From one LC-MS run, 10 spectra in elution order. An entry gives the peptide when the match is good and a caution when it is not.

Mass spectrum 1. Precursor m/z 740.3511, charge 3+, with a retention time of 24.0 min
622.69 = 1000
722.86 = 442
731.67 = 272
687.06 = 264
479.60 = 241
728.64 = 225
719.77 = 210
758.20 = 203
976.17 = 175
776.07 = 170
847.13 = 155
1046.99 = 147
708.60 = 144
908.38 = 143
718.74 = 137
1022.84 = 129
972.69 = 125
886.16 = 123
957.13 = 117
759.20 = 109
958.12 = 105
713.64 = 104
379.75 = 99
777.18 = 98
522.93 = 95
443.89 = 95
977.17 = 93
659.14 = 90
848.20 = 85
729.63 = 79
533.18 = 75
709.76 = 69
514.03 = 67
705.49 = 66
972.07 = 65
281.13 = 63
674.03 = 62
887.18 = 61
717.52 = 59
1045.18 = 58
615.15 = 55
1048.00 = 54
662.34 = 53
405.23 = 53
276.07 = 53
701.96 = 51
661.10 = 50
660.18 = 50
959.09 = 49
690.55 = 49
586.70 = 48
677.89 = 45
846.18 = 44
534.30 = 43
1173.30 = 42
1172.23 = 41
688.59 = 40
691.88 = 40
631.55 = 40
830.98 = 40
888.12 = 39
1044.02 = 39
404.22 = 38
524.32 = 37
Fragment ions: 586.70 (b(9)²⁺), 622.69 (b(10)²⁺ or y(11)-H2O²⁺), 631.55 (y(11)²⁺), 659.14 (b(4)), 660.18 (b(4) iso1), 661.10 (y(5)), 687.06 (b(11)²⁺), 731.67 (y(13)²⁺), 758.20 (b(5)), 759.20 (b(5) iso1), 776.07 (y(6)), 777.18 (y(6) iso1), 847.13 (y(7)), 848.20 (y(7) iso1), 886.16 (b(6)), 887.18 (b(6) iso1), 908.38 (b(15)²⁺), 957.13 (b(7)), 972.69 (b(16)²⁺), 976.17 (y(8)), 977.17 (y(8) iso1), 1022.84 (b(17)²⁺), 1172.23 (b(9))
Best candidate: [+229.1629]-DAQDVQASQAEADQQ[+0.9840]QTR
P(correct): 65%
Runners-up: [+229.1629]-DAQDVQASQAEADQQQ[+0.9840]TR, 20%; [+229.1629]-DAQDVQASQAEADQ[+0.9840]QQTR, 10%

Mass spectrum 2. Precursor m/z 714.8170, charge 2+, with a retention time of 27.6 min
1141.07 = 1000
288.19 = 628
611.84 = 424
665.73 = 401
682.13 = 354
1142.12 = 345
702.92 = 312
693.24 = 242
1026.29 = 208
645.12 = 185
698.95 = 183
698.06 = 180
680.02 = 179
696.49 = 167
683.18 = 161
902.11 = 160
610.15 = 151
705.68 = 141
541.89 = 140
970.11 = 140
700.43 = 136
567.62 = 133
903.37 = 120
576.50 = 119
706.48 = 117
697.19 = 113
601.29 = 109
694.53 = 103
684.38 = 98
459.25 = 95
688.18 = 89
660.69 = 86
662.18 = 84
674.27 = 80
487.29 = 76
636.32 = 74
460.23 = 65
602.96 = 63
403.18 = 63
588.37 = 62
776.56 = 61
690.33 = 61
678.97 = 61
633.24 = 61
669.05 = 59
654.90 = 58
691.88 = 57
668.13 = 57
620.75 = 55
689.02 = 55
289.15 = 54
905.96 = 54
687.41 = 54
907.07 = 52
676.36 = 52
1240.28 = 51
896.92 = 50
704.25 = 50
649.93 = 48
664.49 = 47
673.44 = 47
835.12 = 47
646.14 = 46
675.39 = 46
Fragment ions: 288.19 (y(2)), 403.18 (y(3)), 459.25 (b(2)), 705.68 (p-H2O²⁺), 970.11 (y(7)), 1026.29 (b(6)), 1141.07 (b(7)), 1142.12 (b(7) iso1)
Best candidate: [+229.1629]-NDQ[+0.9840]C[+57.0215]YDDIR
P(correct): 75%
Runners-up: [+229.1629]-N[+0.9840]DQC[+57.0215]YDDIR, 15%

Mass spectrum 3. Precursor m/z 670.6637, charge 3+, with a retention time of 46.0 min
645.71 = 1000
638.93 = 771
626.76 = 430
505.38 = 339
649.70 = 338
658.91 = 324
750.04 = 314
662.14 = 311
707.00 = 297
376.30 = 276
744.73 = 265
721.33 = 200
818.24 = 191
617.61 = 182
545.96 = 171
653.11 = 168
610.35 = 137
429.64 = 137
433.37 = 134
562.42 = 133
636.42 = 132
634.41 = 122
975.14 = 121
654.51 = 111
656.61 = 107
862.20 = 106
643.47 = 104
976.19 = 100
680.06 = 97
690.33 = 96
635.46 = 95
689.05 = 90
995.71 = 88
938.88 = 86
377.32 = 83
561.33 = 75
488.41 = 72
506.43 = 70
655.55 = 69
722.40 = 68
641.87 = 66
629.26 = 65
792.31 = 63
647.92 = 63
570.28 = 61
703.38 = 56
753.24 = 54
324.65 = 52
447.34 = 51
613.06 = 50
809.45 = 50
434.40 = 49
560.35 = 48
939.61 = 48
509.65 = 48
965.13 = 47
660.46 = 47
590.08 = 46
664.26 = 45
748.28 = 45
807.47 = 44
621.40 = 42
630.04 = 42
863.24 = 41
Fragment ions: 376.30 (y(1)), 377.32 (y(1) iso1), 505.38 (y(2)), 506.43 (y(2) iso1), 545.96 (b(8)²⁺), 561.33 (b(3)), 634.41 (y(3)), 636.42 (b(10)-H2O²⁺), 645.71 (b(10)²⁺), 658.91 (y(10)-H2O²⁺), 680.06 (b(11)-H2O²⁺), 689.05 (b(11)²⁺), 703.38 (y(4)-H2O), 721.33 (y(4)), 722.40 (y(4) iso1)
Best candidate: [+229.1629]-AMEN[+0.9840]GEIDQASEEK[+229.1629]
P(correct): 85%
Runners-up: another sequence or form, 15%
Mass error: +1.4 ppm
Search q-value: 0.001

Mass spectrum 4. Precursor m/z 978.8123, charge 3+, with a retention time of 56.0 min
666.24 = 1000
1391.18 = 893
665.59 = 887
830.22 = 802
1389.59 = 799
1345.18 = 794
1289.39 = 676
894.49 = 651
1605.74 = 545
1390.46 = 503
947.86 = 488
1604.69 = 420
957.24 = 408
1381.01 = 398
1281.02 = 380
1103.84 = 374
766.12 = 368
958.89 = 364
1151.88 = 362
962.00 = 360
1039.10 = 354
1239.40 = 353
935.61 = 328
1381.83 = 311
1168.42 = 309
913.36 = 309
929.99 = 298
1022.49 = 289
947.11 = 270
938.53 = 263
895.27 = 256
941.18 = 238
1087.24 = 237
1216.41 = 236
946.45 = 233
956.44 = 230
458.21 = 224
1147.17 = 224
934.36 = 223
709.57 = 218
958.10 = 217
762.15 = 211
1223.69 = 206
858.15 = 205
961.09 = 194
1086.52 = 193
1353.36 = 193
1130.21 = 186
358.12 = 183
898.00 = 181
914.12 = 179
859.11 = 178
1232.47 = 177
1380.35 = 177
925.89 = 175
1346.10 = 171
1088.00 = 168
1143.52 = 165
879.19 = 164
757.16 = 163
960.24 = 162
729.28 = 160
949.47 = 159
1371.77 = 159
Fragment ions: 358.12 (b(1) or y(3)-NH3), 666.24 (b(7)²⁺), 709.57 (b(8)²⁺), 729.28 (b(4)), 762.15 (y(6)), 766.12 (b(9)²⁺), 830.22 (b(10)²⁺), 894.49 (b(11)²⁺), 949.47 (b(12)-H2O²⁺), 958.89 (b(12)²⁺), 1022.49 (b(13)²⁺), 1039.10 (y(15)²⁺), 1087.24 (b(14)²⁺), 1103.84 (y(16)²⁺), 1151.88 (b(15)²⁺), 1168.42 (y(17)²⁺), 1216.41 (b(16)²⁺), 1223.69 (y(18)-H2O²⁺), 1232.47 (y(18)²⁺), 1281.02 (b(17)²⁺), 1289.39 (y(19)²⁺), 1345.18 (b(18)²⁺), 1371.77 (b(19)-H2O²⁺), 1381.01 (b(19)²⁺), 1604.69 (y(13))
Best candidate: [+229.1629]-QLEEEK[+229.1629]N[+0.9840]SLQEQQEEEEEAR
P(correct): 98%
Mass error: +0.2 ppm
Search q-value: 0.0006

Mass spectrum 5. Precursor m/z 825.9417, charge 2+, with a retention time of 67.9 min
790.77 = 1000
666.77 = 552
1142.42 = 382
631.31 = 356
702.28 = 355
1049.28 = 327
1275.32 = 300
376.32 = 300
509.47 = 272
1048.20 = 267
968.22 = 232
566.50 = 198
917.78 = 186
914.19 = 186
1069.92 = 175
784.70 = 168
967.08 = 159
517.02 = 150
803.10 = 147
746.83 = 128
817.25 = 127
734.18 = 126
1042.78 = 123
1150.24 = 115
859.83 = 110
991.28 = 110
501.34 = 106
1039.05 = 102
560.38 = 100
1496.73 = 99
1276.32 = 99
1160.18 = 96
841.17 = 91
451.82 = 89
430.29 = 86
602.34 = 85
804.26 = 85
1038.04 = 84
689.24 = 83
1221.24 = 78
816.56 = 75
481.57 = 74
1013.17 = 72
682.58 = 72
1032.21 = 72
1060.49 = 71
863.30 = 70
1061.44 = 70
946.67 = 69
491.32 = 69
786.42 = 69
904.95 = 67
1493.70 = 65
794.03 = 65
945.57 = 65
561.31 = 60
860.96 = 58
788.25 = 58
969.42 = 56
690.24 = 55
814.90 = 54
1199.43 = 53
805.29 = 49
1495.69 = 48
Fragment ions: 376.32 (y(1)), 430.29 (b(2)), 491.32 (y(2)), 501.34 (b(3)), 602.34 (b(4) or y(8)-H2O²⁺), 734.18 (y(4)), 788.25 (b(5)), 863.30 (y(5)), 1013.17 (b(7)-H2O), 1032.21 (y(6)-NH3), 1049.28 (y(6)), 1142.42 (b(8)-H2O), 1150.24 (y(7)), 1160.18 (b(8)), 1221.24 (y(8)), 1275.32 (b(9)), 1276.32 (b(9) iso1)
Best candidate: [+229.1629]-SLATWENEN[+0.9840]K[+229.1629]
P(correct): 95%
Mass error: +1.3 ppm
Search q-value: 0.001

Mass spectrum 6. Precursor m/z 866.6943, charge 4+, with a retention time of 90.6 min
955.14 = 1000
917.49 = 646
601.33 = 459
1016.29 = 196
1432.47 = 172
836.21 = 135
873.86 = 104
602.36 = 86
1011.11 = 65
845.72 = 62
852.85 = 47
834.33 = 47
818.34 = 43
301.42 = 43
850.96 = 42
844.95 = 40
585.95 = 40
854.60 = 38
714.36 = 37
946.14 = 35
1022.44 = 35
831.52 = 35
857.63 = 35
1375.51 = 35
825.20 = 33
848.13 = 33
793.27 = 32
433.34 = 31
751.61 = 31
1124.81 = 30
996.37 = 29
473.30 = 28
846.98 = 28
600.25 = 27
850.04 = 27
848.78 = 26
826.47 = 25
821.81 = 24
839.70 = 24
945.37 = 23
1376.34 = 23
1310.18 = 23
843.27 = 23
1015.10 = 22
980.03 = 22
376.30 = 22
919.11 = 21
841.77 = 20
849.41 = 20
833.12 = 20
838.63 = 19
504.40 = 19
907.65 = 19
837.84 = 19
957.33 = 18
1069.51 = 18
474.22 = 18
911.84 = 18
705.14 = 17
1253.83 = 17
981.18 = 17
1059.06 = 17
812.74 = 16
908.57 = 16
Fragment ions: 433.34 (y(2)), 601.33 (y(4)), 602.36 (y(4) iso1), 714.36 (y(5)), 818.34 (b(14)²⁺), 836.21 (b(23)³⁺), 846.98 (b(15)²⁺), 873.86 (b(24)³⁺), 917.49 (b(25)³⁺), 955.14 (b(26)³⁺), 996.37 (b(18)²⁺), 1016.29 (b(19)-H2O²⁺ or b(19)-NH3²⁺), 1310.18 (b(24)²⁺), 1375.51 (b(25)²⁺), 1432.47 (b(26)²⁺)
Best candidate: [+229.1629]-GRGGPPGQFHDNAN[+0.9840]GGQNGTVQEIMIPAGK[+229.1629]
P(correct): 75%
Runners-up: [+229.1629]-GRGGPPGQFHDN[+0.9840]ANGGQNGTVQEIMIPAGK[+229.1629], 10%; [+229.1629]-GRGGPPGQ[+0.9840]FHDNANGGQNGTVQEIMIPAGK[+229.1629], 5%

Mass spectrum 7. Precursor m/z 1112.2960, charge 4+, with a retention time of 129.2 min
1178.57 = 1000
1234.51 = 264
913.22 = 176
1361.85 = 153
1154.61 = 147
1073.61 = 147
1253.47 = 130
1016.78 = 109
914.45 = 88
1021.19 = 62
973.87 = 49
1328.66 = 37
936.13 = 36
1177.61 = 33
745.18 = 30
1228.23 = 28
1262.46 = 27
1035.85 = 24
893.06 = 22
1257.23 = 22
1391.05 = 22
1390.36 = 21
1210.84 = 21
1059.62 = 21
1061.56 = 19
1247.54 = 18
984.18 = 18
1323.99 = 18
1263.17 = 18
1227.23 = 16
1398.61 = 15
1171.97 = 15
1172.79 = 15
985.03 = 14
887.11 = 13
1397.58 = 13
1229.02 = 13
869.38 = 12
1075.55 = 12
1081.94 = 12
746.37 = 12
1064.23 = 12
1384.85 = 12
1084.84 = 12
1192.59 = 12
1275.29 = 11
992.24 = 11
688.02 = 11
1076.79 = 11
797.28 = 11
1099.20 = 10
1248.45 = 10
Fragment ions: 745.18 (y(7)), 746.37 (y(7) iso1), 913.22 (y(9)), 1073.61 (b(24)³⁺), 1154.61 (b(26)³⁺), 1178.57 (b(27)³⁺), 1234.51 (b(29)³⁺), 1253.47 (b(30)³⁺)
Best candidate: [+229.1629]-DSNPEDSGEGK[+229.1629]K[+229.1629]ESLESEAELEGLQDAPAGPQVSEE picked at isotope +1
P(correct): 95%
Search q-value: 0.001

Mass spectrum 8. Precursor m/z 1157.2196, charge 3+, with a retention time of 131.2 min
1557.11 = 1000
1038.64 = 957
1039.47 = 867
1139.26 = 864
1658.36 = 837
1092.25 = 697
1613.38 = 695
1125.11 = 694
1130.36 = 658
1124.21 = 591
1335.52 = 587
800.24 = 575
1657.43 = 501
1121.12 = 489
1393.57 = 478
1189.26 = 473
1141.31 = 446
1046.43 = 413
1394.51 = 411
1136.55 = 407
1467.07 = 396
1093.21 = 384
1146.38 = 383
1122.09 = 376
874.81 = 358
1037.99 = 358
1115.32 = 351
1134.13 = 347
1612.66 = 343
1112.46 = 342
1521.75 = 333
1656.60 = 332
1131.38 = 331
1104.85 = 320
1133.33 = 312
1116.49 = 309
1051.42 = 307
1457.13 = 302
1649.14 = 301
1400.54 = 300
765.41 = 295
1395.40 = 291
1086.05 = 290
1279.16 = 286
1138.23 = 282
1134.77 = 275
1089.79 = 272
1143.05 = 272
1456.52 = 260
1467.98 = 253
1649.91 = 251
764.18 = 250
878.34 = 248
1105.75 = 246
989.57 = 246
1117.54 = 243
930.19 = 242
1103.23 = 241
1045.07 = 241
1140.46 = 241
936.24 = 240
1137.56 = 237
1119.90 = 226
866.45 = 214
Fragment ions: 764.18 (y(6)), 800.24 (b(5)), 1038.64 (y(17)²⁺), 1046.43 (b(15)²⁺), 1092.25 (b(7)), 1093.21 (b(7) iso1), 1189.26 (y(19)²⁺), 1335.52 (y(21)²⁺), 1393.57 (b(9)), 1394.51 (b(9) iso1), 1456.52 (y(23)²⁺), 1612.66 (b(24)²⁺)
Best candidate: [+229.1629]-QAELEYEWDTVELQQEEQARPEYEAR picked at isotope +1
P(correct): 60%
Runners-up: another sequence or form, 40%

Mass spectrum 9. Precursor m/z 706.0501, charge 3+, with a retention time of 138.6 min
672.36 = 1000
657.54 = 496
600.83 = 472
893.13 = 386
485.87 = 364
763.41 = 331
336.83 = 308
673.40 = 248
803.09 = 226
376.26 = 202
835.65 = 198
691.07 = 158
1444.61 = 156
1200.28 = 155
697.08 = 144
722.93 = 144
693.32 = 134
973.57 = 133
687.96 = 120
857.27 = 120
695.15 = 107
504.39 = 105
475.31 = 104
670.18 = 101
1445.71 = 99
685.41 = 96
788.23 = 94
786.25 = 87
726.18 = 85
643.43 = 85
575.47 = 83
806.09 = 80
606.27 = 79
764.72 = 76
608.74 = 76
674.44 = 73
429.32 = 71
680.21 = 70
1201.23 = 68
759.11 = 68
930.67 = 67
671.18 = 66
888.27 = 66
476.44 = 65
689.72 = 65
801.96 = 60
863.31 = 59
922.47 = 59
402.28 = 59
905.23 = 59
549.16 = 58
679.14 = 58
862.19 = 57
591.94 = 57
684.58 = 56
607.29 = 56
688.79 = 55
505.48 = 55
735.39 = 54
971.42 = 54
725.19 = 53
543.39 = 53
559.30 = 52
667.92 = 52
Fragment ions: 336.83 (y(4)²⁺), 376.26 (y(1)), 402.28 (y(5)²⁺), 485.87 (b(7)²⁺), 504.39 (y(2)), 543.39 (b(8)²⁺), 575.47 (y(3)), 591.94 (b(9)-H2O²⁺), 600.83 (b(9)²⁺), 657.54 (b(10)²⁺), 672.36 (y(4)), 673.40 (y(4) iso1), 722.93 (b(11)²⁺), 786.25 (b(5)), 857.27 (b(6)), 1200.28 (b(9)), 1201.23 (b(9) iso1), 1444.61 (b(11)), 1445.71 (b(11) iso1)
Best candidate: [+229.1629]-LEQ[+0.9840]GQAIDDLMPAQK[+229.1629]
P(correct): 90%
Mass error: -0.1 ppm

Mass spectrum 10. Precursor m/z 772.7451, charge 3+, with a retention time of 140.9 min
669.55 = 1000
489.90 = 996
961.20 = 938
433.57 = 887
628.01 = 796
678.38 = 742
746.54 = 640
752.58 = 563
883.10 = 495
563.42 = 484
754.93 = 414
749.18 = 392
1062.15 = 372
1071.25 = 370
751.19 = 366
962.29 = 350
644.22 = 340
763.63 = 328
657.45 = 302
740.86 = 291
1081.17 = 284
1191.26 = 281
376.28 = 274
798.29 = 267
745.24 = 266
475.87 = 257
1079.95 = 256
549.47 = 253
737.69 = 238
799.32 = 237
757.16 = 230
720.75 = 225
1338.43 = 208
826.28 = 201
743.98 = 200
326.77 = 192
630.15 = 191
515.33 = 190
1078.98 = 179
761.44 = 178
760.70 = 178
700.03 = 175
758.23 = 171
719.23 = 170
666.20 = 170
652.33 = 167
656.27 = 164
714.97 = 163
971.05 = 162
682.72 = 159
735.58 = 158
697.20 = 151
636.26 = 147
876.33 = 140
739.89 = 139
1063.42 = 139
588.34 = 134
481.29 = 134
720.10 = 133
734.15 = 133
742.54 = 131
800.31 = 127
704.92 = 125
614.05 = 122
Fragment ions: 326.77 (b(4)²⁺), 376.28 (b(5)²⁺), 489.90 (b(7)²⁺), 563.42 (b(8)²⁺), 628.01 (b(9)²⁺), 636.26 (y(5)), 669.55 (y(11)²⁺), 678.38 (b(10)²⁺), 734.15 (b(5)-NH3), 751.19 (b(5)), 876.33 (b(14)²⁺), 961.20 (y(8)), 962.29 (y(8) iso1), 1062.15 (y(9)), 1071.25 (b(17)²⁺), 1191.26 (y(10)), 1338.43 (y(11))
Best candidate: [+229.1629]-N[+0.9840]AVHVNLFETPVEAQYVR
P(correct): 95%
Mass error: +0.9 ppm
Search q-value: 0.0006

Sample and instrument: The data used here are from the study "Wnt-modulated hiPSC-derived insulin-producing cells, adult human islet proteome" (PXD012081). Biological source: Homo sapiens. Cells and islets lysed, FASP digestion, TMT 11-plex labelling, offline basic pH reversed-phase fractionation into 12 fractions; nanoLC (Accucore C18, 2.5 h gradient) on Orbitrap Fusion with multi-notch SPS-MS3 quantification. Recorded for this sample: run type: fraction series; material: hiPSC-derived pancreatic endocrine cells and adult pancreatic islets (mixed in TMT pool); extract: basic pH reversed-phase peptide fraction. Cleaved with trypsin. Fragmentation by CID; spectra measured on Orbitrap Fusion. Expect fragment mass errors of up to 0.5 m/z.